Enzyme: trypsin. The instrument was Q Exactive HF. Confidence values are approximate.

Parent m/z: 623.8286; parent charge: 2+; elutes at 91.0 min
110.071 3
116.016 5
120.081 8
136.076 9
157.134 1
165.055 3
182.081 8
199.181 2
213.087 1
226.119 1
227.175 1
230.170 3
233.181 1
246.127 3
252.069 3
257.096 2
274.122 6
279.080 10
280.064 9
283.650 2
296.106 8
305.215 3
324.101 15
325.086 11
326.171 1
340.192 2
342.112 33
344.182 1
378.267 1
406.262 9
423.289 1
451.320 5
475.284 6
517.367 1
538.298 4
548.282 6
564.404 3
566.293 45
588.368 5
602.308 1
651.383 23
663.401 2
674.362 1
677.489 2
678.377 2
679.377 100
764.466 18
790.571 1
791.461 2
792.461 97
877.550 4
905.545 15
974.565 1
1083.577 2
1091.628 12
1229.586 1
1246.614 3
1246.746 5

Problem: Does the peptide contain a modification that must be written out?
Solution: Yes, record a TMTpro tag on the N-terminus, carbamidomethylation on C2 and carbamidomethylation on C6.

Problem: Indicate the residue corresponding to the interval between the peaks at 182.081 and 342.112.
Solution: The distance between the peaks is 160.031, which fits the residue mass of cysteine (C) with carbamidomethylation, 160.031.

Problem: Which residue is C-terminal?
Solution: It is tyrosine (Y).

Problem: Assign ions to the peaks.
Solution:
182.08 → y1
342.11 → y2
406.26 → b1
566.29 → b2
679.38 → b3
792.46 → b4
905.55 → b5
324.10 → y2-H2O
548.28 → b2-H2O
378.27 → a1
538.30 → a2
651.38 → a3
764.47 → a4
877.55 → a5
199.18 → int LL-CO
227.18 → int LL
246.13 → int C(cam)L-CO
274.12 → int C(cam)L
136.08 → imm. Y
305.22 → whole tag

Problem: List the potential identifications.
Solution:
1. (tmtpro)-TC(cam)LLIC(cam)Y, probability 99%

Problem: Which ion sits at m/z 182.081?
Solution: m/z: 182.081 | Ion: y1 | Description: the last residue (Y), charge 1+

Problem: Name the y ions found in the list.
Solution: y1 and y2.

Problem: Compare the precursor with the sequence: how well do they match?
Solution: That is an error of +0.4 ppm, since the calculated m/z is 623.8284.

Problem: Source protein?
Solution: Rho-related GTP-binding protein RhoG (Rhog, Q32PX6), residues 17 to 23.